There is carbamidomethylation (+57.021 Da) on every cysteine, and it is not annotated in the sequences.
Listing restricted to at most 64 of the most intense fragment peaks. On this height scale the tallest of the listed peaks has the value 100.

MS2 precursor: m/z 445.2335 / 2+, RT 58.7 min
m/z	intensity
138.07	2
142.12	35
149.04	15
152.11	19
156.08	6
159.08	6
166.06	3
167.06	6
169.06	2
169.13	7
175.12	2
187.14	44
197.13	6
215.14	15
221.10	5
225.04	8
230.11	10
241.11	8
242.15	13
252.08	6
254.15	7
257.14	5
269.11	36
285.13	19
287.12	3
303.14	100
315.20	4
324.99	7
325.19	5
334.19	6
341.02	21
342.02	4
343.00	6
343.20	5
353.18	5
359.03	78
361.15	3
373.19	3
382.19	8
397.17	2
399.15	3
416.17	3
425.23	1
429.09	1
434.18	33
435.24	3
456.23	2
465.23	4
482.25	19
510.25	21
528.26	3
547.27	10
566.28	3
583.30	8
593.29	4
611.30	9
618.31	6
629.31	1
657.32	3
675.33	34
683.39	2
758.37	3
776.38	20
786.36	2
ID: LTGAIMHF
Confidence: confident
Theoretical neutral mass: 888.4528 Da | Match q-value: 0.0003 | Species: Mus musculus | Neutral mass: 888.452 Da | Cleavage: one end was not made by the enzyme
Peak annotations:
a2: 187.14
b2-H2O: 197.13
b2: 215.14
int. TGA: 230.11
int. GAI: 242.15
b3-H2O: 254.15
y2-H2O: 285.13
y2: 303.14
a4: 315.20
b4-H2O: 325.19
b4: 343.20
int. GAIM: 373.19
int. IMH: 382.19
y3-H2O: 416.17
y3: 434.18
y4: 547.27
y5: 618.31
y6: 675.33
y7-H2O: 758.37
y7: 776.38

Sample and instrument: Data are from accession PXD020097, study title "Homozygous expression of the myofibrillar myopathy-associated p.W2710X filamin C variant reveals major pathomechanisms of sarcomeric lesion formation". Origin (species): Mus musculus. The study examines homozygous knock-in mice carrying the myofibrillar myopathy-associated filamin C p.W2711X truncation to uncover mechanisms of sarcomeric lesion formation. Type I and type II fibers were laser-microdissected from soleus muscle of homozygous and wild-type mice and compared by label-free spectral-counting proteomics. The sample: material: soleus muscle fiber sarcoplasm, laser-microdissected; extract: tryptic digest. Protein digestion was performed with trypsin. Acquired on Q Exactive.